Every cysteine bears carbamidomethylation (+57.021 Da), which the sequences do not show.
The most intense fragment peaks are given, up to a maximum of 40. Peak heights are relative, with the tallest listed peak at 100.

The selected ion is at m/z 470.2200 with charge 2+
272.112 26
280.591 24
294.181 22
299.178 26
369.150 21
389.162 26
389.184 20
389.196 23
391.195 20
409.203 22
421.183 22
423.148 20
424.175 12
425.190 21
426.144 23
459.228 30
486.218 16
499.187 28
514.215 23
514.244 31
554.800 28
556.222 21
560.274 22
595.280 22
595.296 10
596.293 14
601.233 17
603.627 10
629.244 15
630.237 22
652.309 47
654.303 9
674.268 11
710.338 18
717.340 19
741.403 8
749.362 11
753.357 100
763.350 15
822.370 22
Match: WTGWDFK (near certain, 99%)
Formula: C47H58N10O11
Precursor mass error: -3.4 ppm
Ions assigned:
- 294.181: y2
- 409.203: y3
- 595.280: y4
- 652.309: y5
- 753.357: y6
- 391.195: y3-H2O

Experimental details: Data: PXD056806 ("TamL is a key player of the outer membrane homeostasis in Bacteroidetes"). organism=Flavobacterium johnsoniae. The sample: medium: CYE medium. Enzyme: trypsin. Note that the instrument was timsTOF Pro.